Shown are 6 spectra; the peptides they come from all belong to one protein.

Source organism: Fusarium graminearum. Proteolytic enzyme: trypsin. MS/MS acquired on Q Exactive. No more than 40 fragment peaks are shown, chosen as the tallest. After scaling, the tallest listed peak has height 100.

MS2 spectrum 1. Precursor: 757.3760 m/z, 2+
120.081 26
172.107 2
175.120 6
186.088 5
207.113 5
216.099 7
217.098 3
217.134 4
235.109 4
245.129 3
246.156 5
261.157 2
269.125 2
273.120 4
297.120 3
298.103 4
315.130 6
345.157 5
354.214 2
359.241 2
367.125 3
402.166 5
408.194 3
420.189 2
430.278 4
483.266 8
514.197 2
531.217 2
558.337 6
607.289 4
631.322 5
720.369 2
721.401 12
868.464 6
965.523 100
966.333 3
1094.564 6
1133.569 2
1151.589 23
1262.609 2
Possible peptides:
* FSQGEPFYQAIAR (near certain)
Fragment annotation: 120.081 immonium F, 175.120 y(1), 186.088 int(QG), 207.113 a(2), 216.099 int(SQ), 217.098 b(2)-18, 217.134 int(PF-28), 235.109 b(2), 245.129 int(PF), 246.156 y(2), 273.120 int(SQG), 297.120 int(QGE-18), 315.130 int(QGE), 345.157 b(3)-18, 359.241 y(3), 402.166 int(SQGE), 408.194 int(PFY), 420.189 b(4), 430.278 y(4), 483.266 y(8)^2+, 531.217 b(5)-18, 558.337 y(5), 607.289 int(PFYQA), 631.322 y(11)-18^2+, 720.369 int(PFYQAI), 721.401 y(6), 868.464 y(7), 965.523 y(8), 1094.564 y(9), 1133.569 y(10)-18, 1151.589 y(10), 1262.609 y(11)-17

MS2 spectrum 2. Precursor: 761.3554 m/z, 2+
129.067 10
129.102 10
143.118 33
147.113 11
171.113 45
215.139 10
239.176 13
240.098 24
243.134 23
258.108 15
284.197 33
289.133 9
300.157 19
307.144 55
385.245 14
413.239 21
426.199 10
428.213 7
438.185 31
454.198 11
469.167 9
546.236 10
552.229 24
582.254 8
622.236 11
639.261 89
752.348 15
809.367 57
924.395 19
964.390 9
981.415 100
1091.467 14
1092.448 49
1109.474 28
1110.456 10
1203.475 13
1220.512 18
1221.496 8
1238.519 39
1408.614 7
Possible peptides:
* LGIEQGDGISNMC(+57.02)K (near certain)
Fragment annotation: 129.102 y(1)-18, 143.118 a(2), 147.113 y(1), 171.113 b(2), 215.139 int(IE-28), 240.098 int(EQ-18), 243.134 int(IE), 258.108 int(EQ), 284.197 b(3), 289.133 y(2)-18, 300.157 int(GIE), 307.144 y(2), 385.245 a(4), 413.239 b(4), 428.213 int(GIEQ), 438.185 y(3), 546.236 y(10)-18^2+, 552.229 y(4), 622.236 y(5)-17, 639.261 y(5), 752.348 y(6), 809.367 y(7), 924.395 y(8), 964.390 y(9)-17, 981.415 y(9), 1091.467 y(10)-18, 1092.448 y(10)-17, 1109.474 y(10), 1220.512 y(11)-18, 1221.496 y(11)-17, 1238.519 y(11), 1408.614 y(13)

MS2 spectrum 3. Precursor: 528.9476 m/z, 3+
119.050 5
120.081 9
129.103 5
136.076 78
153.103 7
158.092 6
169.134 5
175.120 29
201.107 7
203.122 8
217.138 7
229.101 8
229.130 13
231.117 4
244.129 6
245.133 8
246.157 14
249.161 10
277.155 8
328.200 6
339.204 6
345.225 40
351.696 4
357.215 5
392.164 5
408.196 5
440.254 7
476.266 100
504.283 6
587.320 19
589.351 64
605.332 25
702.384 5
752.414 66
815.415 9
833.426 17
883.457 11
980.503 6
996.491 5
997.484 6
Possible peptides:
* DKLFTPMYLMVAR (near certain)
Fragment annotation: 120.081 immonium F, 136.076 immonium Y, 158.092 y(1)-17, 175.120 y(1), 201.107 int(PM-28), 203.122 int(MV-28), 217.138 int(LM-28), 229.101 int(PM), 229.130 y(2)-17, 231.117 int(MV), 244.129 b(2), 245.133 int(LM), 246.157 y(2), 249.161 int(YL-28), 277.155 int(YL), 328.200 y(3)-17, 339.204 b(3)-18, 345.225 y(3), 351.696 b(6)^2+, 357.215 b(3), 392.164 int(PMY), 408.196 int(MYL), 476.266 y(4), 504.283 b(4), 587.320 b(5)-18, 589.351 y(5), 605.332 b(5), 702.384 b(6), 752.414 y(6), 815.415 b(7)-18, 833.426 b(7), 883.457 y(7), 980.503 y(8), 996.491 b(8)

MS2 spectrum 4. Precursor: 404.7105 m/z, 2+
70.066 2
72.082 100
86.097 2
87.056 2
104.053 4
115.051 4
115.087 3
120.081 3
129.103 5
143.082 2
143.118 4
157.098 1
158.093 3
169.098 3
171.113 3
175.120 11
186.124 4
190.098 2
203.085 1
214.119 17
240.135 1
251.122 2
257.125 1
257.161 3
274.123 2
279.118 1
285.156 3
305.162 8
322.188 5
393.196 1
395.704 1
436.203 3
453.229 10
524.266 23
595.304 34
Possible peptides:
* GGVAAMFR (near certain)
Fragment annotation: 72.082 immonium V, 87.056 a(2), 104.053 immonium M, 115.051 b(2), 115.087 int(AA-28), 120.081 immonium F, 129.103 int(GV-28), 143.082 int(AA), 143.118 int(VA-28), 157.098 int(GV), 158.093 y(1)-17, 171.113 int(VA), 175.120 y(1), 186.124 a(3), 203.085 int(AM), 214.119 b(3), 251.122 int(MF-28), 257.161 a(4), 274.123 int(AAM), 279.118 int(MF), 285.156 b(4), 305.162 y(2)-17, 322.188 y(2), 395.704 precursor-18^2+, 436.203 y(3)-17, 453.229 y(3), 524.266 y(4), 595.304 y(5)

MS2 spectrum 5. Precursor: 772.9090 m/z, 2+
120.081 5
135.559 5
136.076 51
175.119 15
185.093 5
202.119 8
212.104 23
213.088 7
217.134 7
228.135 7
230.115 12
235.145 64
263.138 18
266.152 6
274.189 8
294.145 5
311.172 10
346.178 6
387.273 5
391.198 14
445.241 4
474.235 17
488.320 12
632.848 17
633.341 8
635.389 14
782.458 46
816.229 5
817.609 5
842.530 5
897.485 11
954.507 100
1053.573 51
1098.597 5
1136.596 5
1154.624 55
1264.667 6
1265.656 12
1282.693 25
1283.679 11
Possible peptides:
* YVQTVGDFFTIVR (near certain)
Fragment annotation: 120.081 immonium F, 136.076 immonium Y, 175.119 y(1), 202.119 int(QT-28), 212.104 int(QT-18), 228.135 int(VQ), 230.115 int(QT), 235.145 a(2), 263.138 b(2), 274.189 y(2), 387.273 y(3), 391.198 b(3), 474.235 b(4)-18, 488.320 y(4), 635.389 y(5), 782.458 y(6), 897.485 y(7), 954.507 y(8), 1053.573 y(9), 1154.624 y(10), 1264.667 y(11)-18, 1265.656 y(11)-17, 1282.693 y(11)

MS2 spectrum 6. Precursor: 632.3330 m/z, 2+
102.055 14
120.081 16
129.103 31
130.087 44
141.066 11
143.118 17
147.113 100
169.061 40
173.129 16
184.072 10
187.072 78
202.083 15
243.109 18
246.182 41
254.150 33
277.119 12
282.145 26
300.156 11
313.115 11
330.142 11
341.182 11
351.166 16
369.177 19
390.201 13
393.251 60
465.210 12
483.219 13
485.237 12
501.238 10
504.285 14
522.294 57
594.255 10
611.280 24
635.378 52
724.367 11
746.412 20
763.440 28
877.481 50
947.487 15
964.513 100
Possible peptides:
* EGLSNQLEFVK (near certain)
Fragment annotation: 102.055 a(1), 120.081 immonium F, 129.103 y(1)-18, 130.087 y(1)-17, 147.113 y(1), 169.061 b(2)-18, 184.072 int(SN-18), 187.072 b(2), 202.083 int(SN), 243.109 int(NQ), 246.182 y(2), 277.119 int(EF), 282.145 b(3)-18, 300.156 b(3), 330.142 int(SNQ), 369.177 b(4)-18, 390.201 int(LEF), 393.251 y(3), 483.219 b(5)-18, 485.237 int(NQLE), 504.285 y(4)-18, 522.294 y(4), 611.280 b(6)-18, 635.378 y(5), 724.367 b(7)-18, 746.412 y(6)-17, 763.440 y(6), 877.481 y(7), 947.487 y(8)-17, 964.513 y(8)

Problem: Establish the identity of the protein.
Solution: Sterol 24-C-methyltransferase ERG6A (FG02783.1, I1RGC4, Gibberella zeae).

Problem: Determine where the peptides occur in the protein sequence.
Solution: GGVAAMFR (33-40), FSQGEPFYQAIAR (105-117), EGLSNQLEFVK (176-186), LGIEQGDGISNMCK (254-267), YVQTVGDFFTIVR (307-319), DKLFTPMYLMVAR (365-377).

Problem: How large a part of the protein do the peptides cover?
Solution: Sequence coverage is 19% (72 of 381 residues).